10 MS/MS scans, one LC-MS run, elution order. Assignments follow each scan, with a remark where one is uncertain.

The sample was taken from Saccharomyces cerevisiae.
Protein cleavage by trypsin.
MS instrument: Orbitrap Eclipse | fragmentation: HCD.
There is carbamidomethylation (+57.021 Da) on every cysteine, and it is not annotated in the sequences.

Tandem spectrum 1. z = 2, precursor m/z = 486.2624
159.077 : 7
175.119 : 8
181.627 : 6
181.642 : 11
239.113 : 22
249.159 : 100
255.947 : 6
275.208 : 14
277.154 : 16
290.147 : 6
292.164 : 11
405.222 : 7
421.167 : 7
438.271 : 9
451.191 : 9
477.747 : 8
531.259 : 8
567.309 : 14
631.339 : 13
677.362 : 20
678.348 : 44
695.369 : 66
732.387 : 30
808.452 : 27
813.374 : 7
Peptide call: YIQEYKK, probability 99%
Modifications: none; Elemental formula: C46H70N10O13; Error: -2.2 ppm; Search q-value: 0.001; Source protein: ARS-binding factor 2, mitochondrial (ABF2, Q02486); Protein's organism: Saccharomyces cerevisiae; Neutral mass: 970.510 Da
Fragment assignments: y2 at 275.208 | y3 at 438.271 | y4 at 567.309 | y5 at 695.369 | y6 at 808.452 | b2 at 277.154 | y5-H2O at 677.362 | y5-NH3 at 678.348 | a2 at 249.159 | precursor-NH3++ at 477.747 | internal YK at 292.164 | internal QEY at 421.167

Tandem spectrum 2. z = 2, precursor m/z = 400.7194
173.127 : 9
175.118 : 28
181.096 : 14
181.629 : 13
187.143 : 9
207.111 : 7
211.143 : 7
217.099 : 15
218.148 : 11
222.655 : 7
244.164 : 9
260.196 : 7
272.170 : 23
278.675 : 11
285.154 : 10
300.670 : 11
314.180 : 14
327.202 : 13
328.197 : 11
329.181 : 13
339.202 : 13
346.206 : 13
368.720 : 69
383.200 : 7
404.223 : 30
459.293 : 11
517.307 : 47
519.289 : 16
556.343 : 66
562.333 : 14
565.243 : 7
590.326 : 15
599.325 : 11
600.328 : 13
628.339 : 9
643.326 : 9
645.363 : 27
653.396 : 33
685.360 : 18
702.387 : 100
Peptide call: M[+15.9949]PPIQAK, probability 99%
Modifications: oxidation on M1; Elemental formula: C35H61N9O10S; Error: -2.4 ppm; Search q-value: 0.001; Source protein: Eukaryotic translation initiation factor 5 (TIF5, P38431); Protein's organism: Saccharomyces cerevisiae; Neutral mass: 799.424 Da
Fragment assignments: y2 at 218.148 | y3 at 346.206 | y4 at 459.293 | y5 at 556.343 | y5++ at 278.675 | y6 at 653.396 | y6++ at 327.202 | y3-H2O at 328.197 | y3-NH3 at 329.181 | b2-CH4SO at 181.096 | b5-CH4SO at 519.289 | b6-CH4SO at 590.326 | a2 at 217.099 | precursor-CH4SO++ at 368.720 | internal PIQ at 339.202

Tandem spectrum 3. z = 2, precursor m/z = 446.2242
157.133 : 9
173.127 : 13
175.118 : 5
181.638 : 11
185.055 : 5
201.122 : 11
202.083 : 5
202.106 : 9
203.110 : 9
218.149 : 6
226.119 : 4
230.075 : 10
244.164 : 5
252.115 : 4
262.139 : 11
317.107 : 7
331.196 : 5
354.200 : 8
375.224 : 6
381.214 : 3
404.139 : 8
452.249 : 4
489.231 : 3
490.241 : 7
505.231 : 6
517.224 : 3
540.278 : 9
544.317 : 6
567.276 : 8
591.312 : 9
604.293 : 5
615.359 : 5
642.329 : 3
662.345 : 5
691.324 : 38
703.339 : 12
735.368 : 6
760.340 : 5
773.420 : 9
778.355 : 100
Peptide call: ISSNDLDK, probability 99%
Modifications: none; Elemental formula: C36H62N10O16; Error: -0.8 ppm; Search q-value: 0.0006; Source protein: Nucleoporin NUP49/NSP49 (NUP49, Q02199); Protein's organism: Saccharomyces cerevisiae; Neutral mass: 890.434 Da
Fragment assignments: y2 at 262.139 | y3 at 375.224 | y5 at 604.293 | y6 at 691.324 | y7 at 778.355 | b2 at 201.122 | b5 at 517.224 | y7-H2O at 760.340 | a2 at 173.127 | a5 at 489.231 | internal SN at 202.083 | internal ND at 230.075 | internal SND at 317.107 | internal SSND at 404.139

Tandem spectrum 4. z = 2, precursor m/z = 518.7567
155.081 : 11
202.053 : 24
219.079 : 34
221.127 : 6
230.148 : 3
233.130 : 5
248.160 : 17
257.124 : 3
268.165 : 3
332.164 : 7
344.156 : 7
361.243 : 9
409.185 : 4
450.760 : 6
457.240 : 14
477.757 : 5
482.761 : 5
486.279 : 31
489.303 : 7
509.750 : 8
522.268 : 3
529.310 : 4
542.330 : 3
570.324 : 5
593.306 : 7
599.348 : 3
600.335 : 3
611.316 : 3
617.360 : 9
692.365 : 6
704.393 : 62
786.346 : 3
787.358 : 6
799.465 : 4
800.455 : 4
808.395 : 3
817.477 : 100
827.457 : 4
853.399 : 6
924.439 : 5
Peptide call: QDTVAISM[+15.9949]R, probability 90%
Modifications: oxidation on M8; Elemental formula: C41H73N13O16S; Error: -2.9 ppm; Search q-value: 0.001; Source protein: Oxalate--CoA ligase (PCS60, P38137); Protein's organism: Saccharomyces cerevisiae; Neutral mass: 1035.499 Da
Fragment assignments: y3 at 409.185 | y4 at 522.268 | y5 at 593.306 | y6 at 692.365 | y5-CH4SO at 529.310 | precursor-H2O++ at 509.750
Probably mixed in: AM[+15.9949]LSQQITK/2 at m/z 518.28, with b2 at 219.079 | y2 at 248.160 | b3 at 332.164 | y3 at 361.243 | y4 at 489.303 | y5 at 617.360 | y6 at 704.393 | y7 at 817.477

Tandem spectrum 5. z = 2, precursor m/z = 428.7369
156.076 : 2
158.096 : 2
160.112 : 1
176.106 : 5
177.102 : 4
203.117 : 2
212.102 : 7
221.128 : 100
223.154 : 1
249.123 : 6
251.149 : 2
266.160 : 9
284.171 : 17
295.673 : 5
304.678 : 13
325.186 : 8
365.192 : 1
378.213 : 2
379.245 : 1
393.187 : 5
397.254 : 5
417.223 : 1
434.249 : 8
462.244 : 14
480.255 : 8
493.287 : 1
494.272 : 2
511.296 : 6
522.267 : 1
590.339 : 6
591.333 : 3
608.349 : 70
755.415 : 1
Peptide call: TFPNIHK, probability 99%
Modifications: none; Elemental formula: C40H61N11O10; Error: -1.2 ppm; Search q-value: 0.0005; Source protein: Carboxypeptidase S (CPS1, P27614); Protein's organism: Saccharomyces cerevisiae; Neutral mass: 855.459 Da
Fragment assignments: y2 at 284.171 | y3 at 397.254 | y4 at 511.296 | y5 at 608.349 | y5++ at 304.678 | y6 at 755.415 | y6++ at 378.213 | b2 at 249.123 | y2-H2O at 266.160 | y3-H2O at 379.245 | y4-H2O at 493.287 | y4-NH3 at 494.272 | a2 at 221.128 | internal PN at 212.102 | internal IH-CO at 223.154 | internal IH at 251.149 | internal PNI at 325.186 | internal NIH at 365.192 | internal PNIH at 462.244

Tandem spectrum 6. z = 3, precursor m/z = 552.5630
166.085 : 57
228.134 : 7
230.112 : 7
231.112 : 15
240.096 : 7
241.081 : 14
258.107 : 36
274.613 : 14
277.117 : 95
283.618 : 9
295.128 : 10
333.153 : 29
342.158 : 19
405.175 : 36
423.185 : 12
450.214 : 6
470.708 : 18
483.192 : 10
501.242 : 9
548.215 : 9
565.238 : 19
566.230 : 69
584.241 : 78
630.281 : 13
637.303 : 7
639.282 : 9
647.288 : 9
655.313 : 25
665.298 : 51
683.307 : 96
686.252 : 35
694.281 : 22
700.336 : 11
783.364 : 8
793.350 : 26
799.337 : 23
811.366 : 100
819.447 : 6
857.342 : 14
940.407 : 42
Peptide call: HSM[+15.9949]QGEIYEDAM[+15.9949]GR, probability 90%
Modifications: oxidation on M3 and oxidation on M12; Elemental formula: C66H102N20O26S2; Error: -2.6 ppm; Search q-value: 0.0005; Source protein: Vacuolar protein sorting/targeting protein VPS10 (PEP1, P32319); Protein's organism: Saccharomyces cerevisiae; Neutral mass: 1654.667 Da
Fragment assignments: y4 at 450.214 | y5 at 565.238 | y6 at 694.281 | y7 at 857.342 | b6 at 686.252 | b7 at 799.337 | y5-CH4SO at 501.242 | y5-NH3 at 548.215 | y6-CH4SO at 630.281 | y7-CH4SO at 793.350

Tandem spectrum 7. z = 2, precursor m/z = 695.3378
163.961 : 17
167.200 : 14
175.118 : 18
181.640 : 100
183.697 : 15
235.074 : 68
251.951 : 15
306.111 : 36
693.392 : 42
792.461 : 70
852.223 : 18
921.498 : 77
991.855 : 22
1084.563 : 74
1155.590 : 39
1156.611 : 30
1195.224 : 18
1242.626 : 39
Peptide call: M[+15.9949]SAYEVELYIR, probability 99%
Modifications: oxidation on M1; Elemental formula: C62H96N14O20S; Error: -2.6 ppm; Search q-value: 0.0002; Source protein: Protein SSH4 (SSH4, P32343); Protein's organism: Saccharomyces cerevisiae; Neutral mass: 1388.661 Da
Fragment assignments: y1 at 175.118 | y5 at 693.392 | y6 at 792.461 | y7 at 921.498 | y8 at 1084.563 | y9 at 1155.590 | y10 at 1242.626 | b2 at 235.074 | b3 at 306.111

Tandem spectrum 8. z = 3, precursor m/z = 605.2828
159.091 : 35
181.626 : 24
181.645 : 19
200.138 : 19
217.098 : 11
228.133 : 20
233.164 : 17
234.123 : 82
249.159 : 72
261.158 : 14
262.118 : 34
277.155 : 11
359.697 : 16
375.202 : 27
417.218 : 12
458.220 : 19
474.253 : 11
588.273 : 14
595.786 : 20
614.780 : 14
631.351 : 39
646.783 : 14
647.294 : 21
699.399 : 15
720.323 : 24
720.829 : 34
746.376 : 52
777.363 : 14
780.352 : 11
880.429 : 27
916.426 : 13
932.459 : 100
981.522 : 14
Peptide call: QFSSSTMIEVTNNNNK, probability 60%
Neutral mass: 1812.827 Da
Fragment assignments: y2 at 261.158 | y3 at 375.202 | y8 at 932.459 | y8-NH3++ at 458.220

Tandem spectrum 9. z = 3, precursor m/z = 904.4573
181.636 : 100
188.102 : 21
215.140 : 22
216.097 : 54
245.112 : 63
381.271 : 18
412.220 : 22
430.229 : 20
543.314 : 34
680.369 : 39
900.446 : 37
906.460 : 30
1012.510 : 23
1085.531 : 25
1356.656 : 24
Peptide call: NTLTLEQTNLNLNNDIGYHPLDAK, probability 90%
Modifications: none; Elemental formula: C117H187N33O41; Error: -2.3 ppm; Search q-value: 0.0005; Source protein: Protein MON2 (MON2, P48563); Protein's organism: Saccharomyces cerevisiae; Neutral mass: 2710.350 Da
Fragment assignments: y6 at 680.369 | y8 at 900.446 | y12 at 1356.656 | b2 at 216.097 | b4 at 430.229 | b5 at 543.314 | b4-H2O at 412.220 | a2 at 188.102 | internal TL at 215.140

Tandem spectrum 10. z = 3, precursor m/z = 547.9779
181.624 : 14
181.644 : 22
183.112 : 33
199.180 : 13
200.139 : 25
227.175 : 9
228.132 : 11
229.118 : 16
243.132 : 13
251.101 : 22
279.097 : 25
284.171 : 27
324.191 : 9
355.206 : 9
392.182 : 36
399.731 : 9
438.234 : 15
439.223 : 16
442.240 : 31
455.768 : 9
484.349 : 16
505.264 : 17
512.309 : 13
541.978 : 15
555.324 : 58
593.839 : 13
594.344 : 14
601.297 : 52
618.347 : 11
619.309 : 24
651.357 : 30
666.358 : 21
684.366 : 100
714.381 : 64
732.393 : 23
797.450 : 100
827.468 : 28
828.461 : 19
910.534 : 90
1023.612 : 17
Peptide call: QVIDYILLELSAHK, probability 99%
Modifications: none; Elemental formula: C76H124N18O22; Error: -1.1 ppm; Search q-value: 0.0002; Source protein: Target of rapamycin complex 1 subunit KOG1 (KOG1, P38873); Protein's organism: Saccharomyces cerevisiae; Neutral mass: 1640.912 Da
Fragment assignments: y2 at 284.171 | y3 at 355.206 | y4 at 442.240 | y5 at 555.324 | y6 at 684.366 | y7 at 797.450 | y8 at 910.534 | y8++ at 455.768 | y9 at 1023.612 | y9++ at 512.309 | y10++ at 593.839 | y11++ at 651.357 | b2 at 228.132 | b5 at 619.309 | b6 at 732.393 | y6-H2O at 666.358 | b3-NH3 at 324.191 | b4-H2O at 438.234 | b4-NH3 at 439.223 | b5-H2O at 601.297 | b6-H2O at 714.381 | b7-H2O at 827.468 | b7-NH3 at 828.461 | a2 at 200.139 | precursor-H2O+++ at 541.978 | internal IL-CO at 199.180 | internal IL at 227.175 | internal ID at 229.118 | internal LE at 243.132 | internal DY-CO at 251.101 | internal DY at 279.097 | internal IDY at 392.182 | internal IDYI at 505.264 | y10++ isotope at 594.344